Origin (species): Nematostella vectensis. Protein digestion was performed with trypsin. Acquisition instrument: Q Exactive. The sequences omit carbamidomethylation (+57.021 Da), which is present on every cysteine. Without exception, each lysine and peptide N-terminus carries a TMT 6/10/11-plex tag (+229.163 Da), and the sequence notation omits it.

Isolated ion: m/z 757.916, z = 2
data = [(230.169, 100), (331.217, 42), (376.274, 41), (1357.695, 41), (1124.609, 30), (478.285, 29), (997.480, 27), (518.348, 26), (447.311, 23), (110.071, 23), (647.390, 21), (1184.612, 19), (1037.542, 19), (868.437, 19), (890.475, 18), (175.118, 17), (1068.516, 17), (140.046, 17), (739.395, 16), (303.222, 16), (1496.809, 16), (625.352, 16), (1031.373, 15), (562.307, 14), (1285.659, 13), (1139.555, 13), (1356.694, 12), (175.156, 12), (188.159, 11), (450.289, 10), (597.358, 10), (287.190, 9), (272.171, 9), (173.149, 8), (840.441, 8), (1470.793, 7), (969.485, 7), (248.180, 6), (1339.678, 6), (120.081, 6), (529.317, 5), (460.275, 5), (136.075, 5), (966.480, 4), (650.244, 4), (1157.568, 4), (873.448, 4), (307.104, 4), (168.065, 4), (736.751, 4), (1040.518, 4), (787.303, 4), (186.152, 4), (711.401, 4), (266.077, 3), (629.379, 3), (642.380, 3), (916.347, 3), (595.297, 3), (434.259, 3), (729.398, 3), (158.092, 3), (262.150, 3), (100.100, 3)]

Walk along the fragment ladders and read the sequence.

Neutral precursor mass: 1513.817 Da, from m/z 757.916 at charge 2+.

y ladder (C-terminus first), start = water + proton (19.018):
y1 376.274: +357.256 = K(+229.16)
y2 447.311: +71.037 = A
y3 518.348: +71.037 = A
y4 647.390: +129.042 = E
y6 890.475: +243.085 = a gap that could be D + Q, or E + N, or G + W
y7 1037.542: +147.067 = F
y8 1184.612: +147.070 = F
From the final y ion to the whole peptide (MH+): 330.21 = T with the terminal +229.16

Series: b; read from: N-terminus; start: a proton (1.007):
b1 331.217: +330.210 = T with the terminal +229.16
b2 478.285: +147.068 = F
b3 625.352: +147.067 = F
b4 739.395: +114.043 = N
b5 868.437: +129.042 = E
b6 997.480: +129.043 = E
b7 1068.516: +71.036 = A
b8 1139.555: +71.039 = A
Remaining mass between the last b ion and MH+ - H2O: 357.26 = K(+229.16)

The assignment is TFFNEEAAK, and calculation gives its mass as 1513.818 Da.

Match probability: 99%
Peak assignments: 120.081 [Imm-F], 230.169 [cleaved tag], 303.222 [a1], 331.217 [b1], 376.274 [y1], 447.311 [y2], 450.289 [a2], 460.275 [b2-H2O], 478.285 [b2], 518.348 [y3], 597.358 [a3], 625.352 [b3], 629.379 [y4-H2O], 647.390 [y4], 711.401 [a4], 739.395 [b4], 840.441 [a5], 868.437 [b5], 873.448 [y6-NH3], 890.475 [y6], 969.485 [a6], 997.480 [b6], 1037.542 [y7], 1040.518 [a7], 1068.516 [b7], 1139.555 [b8], 1184.612 [y8]